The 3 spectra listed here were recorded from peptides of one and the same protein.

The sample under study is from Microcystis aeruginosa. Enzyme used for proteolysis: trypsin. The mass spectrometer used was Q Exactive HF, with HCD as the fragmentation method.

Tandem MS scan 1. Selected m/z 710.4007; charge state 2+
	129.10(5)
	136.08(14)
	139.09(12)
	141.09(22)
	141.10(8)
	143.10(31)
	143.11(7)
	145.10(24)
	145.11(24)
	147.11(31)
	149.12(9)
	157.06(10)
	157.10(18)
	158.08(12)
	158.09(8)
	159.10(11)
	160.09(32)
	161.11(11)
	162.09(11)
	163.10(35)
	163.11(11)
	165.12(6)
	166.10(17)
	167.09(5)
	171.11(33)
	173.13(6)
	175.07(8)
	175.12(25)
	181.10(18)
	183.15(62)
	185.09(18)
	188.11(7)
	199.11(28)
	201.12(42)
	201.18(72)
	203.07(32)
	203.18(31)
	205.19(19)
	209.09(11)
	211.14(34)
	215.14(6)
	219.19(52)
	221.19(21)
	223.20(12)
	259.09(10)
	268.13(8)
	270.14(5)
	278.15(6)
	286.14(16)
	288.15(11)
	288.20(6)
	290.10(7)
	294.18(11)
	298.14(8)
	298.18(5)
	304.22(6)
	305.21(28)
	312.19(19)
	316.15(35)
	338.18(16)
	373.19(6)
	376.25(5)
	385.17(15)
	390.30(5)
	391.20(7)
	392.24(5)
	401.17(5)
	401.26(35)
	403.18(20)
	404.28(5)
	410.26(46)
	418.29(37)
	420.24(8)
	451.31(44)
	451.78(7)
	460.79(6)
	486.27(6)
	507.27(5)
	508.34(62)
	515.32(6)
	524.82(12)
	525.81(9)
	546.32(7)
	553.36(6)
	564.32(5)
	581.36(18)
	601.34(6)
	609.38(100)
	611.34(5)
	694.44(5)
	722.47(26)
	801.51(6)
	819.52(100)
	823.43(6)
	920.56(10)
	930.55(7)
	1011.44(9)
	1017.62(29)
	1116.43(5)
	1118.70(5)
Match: SDISPTPLTGK(itraq8)
Chance of being right: 0.99
Next best: none found
Matched peaks: 175.07 is a2, 203.07 is b2, 268.13 is internal SPT-H2O, 286.14 is internal SPT, 288.15 is a3, 294.18 is internal TPL-H2O, 298.14 is b3-H2O, 298.18 is internal ISP, 305.21 is intact tag, 312.19 is internal TPL, 316.15 is b3, 385.17 is b4-H2O, 401.26 is y5-H2O²⁺, 403.18 is b4, 410.26 is y5²⁺, 451.31 is y1, 451.78 is y6-H2O²⁺, 460.79 is y6²⁺, 508.34 is y2, 609.38 is y3, 722.47 is y4, 801.51 is y5-H2O, 819.52 is y5, 920.56 is y6, 1017.62 is y7

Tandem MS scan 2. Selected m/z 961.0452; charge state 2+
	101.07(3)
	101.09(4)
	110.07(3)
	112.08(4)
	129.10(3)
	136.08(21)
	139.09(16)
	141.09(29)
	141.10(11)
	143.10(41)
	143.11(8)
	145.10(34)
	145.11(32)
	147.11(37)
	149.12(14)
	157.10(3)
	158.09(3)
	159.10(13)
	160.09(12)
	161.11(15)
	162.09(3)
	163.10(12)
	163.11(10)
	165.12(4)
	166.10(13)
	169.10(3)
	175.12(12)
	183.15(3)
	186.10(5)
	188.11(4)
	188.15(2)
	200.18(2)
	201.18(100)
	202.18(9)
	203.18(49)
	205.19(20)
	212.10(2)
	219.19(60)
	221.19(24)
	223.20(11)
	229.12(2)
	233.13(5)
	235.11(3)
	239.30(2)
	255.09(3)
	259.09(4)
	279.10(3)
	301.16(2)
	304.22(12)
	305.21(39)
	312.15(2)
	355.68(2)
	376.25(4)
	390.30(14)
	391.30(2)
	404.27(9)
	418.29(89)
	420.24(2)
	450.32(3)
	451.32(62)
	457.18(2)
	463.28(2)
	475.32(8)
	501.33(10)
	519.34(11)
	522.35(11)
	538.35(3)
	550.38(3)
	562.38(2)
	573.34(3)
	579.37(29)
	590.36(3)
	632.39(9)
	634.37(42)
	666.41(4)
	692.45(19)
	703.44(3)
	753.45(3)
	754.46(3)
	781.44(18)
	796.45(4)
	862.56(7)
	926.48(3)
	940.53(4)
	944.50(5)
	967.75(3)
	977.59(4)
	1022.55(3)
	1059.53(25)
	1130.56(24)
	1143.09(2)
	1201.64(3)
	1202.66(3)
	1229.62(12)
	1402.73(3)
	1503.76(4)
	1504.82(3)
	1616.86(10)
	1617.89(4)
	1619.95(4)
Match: (itraq8)-LTDFYDAVLGAK(itraq8)
Chance of being right: 0.99
Next best: none found
Matched peaks: 136.08 is imm Y, 305.21 is intact tag, 390.30 is a1, 418.29 is b1, 451.32 is y1, 501.33 is b2-H2O, 519.34 is b2, 522.35 is y2, 579.37 is y3, 634.37 is b3, 692.45 is y4, 781.44 is b4, 862.56 is y6, 926.48 is b5-H2O, 944.50 is b5, 977.59 is y7, 1059.53 is b6, 1130.56 is b7, 1201.64 is a8, 1229.62 is b8, 1402.73 is y10

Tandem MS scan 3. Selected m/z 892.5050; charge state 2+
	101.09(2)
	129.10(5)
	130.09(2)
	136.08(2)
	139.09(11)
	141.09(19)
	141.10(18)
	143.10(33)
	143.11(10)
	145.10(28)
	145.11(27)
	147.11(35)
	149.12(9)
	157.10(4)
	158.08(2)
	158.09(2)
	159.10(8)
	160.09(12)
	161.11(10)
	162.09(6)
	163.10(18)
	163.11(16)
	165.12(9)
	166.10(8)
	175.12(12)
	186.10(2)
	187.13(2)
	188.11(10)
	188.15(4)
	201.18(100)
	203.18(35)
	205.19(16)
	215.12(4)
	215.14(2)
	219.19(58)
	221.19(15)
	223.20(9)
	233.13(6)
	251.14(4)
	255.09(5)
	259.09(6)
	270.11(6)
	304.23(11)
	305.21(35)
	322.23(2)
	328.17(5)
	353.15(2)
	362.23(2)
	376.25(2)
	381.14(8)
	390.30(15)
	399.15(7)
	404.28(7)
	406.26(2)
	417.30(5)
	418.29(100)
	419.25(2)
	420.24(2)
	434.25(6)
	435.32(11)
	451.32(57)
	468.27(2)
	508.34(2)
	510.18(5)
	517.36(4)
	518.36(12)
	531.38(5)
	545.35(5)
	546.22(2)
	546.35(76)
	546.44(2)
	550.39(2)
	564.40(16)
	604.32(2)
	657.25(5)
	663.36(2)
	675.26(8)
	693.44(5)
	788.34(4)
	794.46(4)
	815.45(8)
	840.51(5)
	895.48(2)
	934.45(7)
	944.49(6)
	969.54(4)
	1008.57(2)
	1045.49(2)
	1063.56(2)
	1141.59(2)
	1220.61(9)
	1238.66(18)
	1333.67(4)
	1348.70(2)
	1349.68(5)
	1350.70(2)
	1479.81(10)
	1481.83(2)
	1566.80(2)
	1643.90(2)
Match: (itraq8)-LQPGDEFEIK(itraq8)
Chance of being right: 0.99
Next best: none found
Matched peaks: 270.11 is internal PGD, 305.21 is intact tag, 390.30 is a1, 418.29 is b1, 451.32 is y1, 518.36 is a2, 546.22 is internal PGDEF, 546.35 is b2, 564.40 is y2, 675.26 is internal PGDEFE, 693.44 is y3, 815.45 is b5, 840.51 is y4, 944.49 is b6, 969.54 is y5, 1141.59 is y7, 1220.61 is b8, 1238.66 is y8, 1333.67 is b9, 1348.70 is y9-H2O, 1349.68 is y9-NH3

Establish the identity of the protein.
Transcriptional regulator (MAE_13690, B0JU03).

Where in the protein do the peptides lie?
SDISPTPLTGK (2-12), LTDFYDAVLGAK (48-59), LQPGDEFEIK (100-109).

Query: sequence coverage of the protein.
26% (33 of 128 residues).